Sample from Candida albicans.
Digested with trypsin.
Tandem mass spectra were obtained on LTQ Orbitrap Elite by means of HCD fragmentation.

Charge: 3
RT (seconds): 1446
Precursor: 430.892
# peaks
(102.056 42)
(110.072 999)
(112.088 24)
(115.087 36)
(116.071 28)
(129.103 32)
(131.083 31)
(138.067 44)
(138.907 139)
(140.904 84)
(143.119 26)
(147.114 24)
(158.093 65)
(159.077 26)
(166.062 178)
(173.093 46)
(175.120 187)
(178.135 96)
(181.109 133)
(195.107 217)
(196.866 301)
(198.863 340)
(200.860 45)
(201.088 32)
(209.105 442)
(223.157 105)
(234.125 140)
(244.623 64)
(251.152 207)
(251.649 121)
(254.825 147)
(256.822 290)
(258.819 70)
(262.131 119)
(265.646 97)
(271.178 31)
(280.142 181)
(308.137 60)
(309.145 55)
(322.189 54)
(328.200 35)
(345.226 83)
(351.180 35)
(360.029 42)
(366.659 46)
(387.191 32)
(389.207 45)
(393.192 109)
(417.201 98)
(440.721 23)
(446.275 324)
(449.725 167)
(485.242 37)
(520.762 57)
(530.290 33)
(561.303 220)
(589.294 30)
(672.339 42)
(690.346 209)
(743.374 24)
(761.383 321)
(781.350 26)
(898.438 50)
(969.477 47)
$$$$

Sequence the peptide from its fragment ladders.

Given a precursor m/z of 430.892 and a charge of 3+, the neutral mass equals 1289.654 Da.

y ladder (C-terminus first), start = water + proton (19.018):
y1 175.120: +156.102 = R
y3 345.226: +170.106 = maybe A + V, or G + L/I; order not shown
y4 446.275: +101.049 = T
y5 561.303: +115.028 = D
y6 690.346: +129.043 = E
y7 761.383: +71.037 = A
y8 898.438: +137.055 = H
y9 969.477: +71.039 = A
The gap from the last y ion to the whole peptide (MH+) is 321.18, which corresponds to an unresolved gap

b ions, from the N-terminus, starting at a proton (1.007):
b2 251.152: +250.145 = maybe H + L/I; order not shown
b3 322.189: +71.037 = A
b5 530.290: +208.101 = maybe A + H; order not shown

That gives [gap 250.145]AAHAEDT[gap 170.106]R; these steps do not settle the rest.

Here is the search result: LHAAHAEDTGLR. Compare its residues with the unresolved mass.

LH weighs 250.143, for the gap of 250.145.
GL weighs 170.106, for the gap of 170.106.
Whole peptide: calculated 1289.648 Da, measured 1289.654.

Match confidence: 0.99
Labelled peaks: H immonium 110.072, internal HA 209.105, y4 446.275, y7 761.383, y5 561.303, y6 690.346, b2 251.152, y1 175.120, internal HAA 280.142, y8^2+ 449.725, internal HA-CO 181.109, a2 223.157, internal HAAH 417.201, b5^2+ 265.646, y3 345.226, y1-NH3 158.093, y10^2+ 520.762, b3 322.189, y8 898.438, y9 969.477, internal AE-CO 173.093, y6-H2O 672.339, E immonium 102.056, y9^2+ 485.242, y3-NH3 328.200, internal AAHA 351.180, b5 530.290, internal DTGL 387.191, internal AE 201.088, internal TG-CO 131.083, y2-NH3 271.178, y11^2+ 589.294, internal TG 159.077, R-NH3 immonium 112.088, y7-H2O 743.374, y8-H2O^2+ 440.721